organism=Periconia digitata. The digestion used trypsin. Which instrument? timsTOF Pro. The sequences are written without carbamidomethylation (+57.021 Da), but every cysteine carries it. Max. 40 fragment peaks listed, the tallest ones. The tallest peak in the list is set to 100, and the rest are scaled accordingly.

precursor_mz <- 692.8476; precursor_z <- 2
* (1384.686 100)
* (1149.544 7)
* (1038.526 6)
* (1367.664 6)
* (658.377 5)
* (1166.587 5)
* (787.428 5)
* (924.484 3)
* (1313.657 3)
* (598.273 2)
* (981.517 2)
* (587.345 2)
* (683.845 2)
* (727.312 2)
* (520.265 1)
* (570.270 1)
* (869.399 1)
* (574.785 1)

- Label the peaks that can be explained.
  [(587.345, "y5"), (658.377, "y6 +A"), (787.428, "y7 +E"), (924.484, "y8 +H"), (981.517, "y9 +G"), (1038.526, "y10 +G"), (1166.587, "y11 +Q"), (1313.657, "y12 +F"), (598.273, "b6"), (727.312, "b7 +E"), (869.399, "b9 +AA"), (1149.544, "y11-NH3"), (574.785, "y11-H2O^2"), (683.845, "precursor-H2O^2"), (1384.686, "precursor")]

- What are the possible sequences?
  AFQGGHEAAEVLR (near certain)

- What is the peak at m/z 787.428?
  You are looking at y7 at m/z 787.428, which corresponds to the last 7 residues (EAAEVLR), charge 1+.

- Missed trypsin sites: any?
  Zero.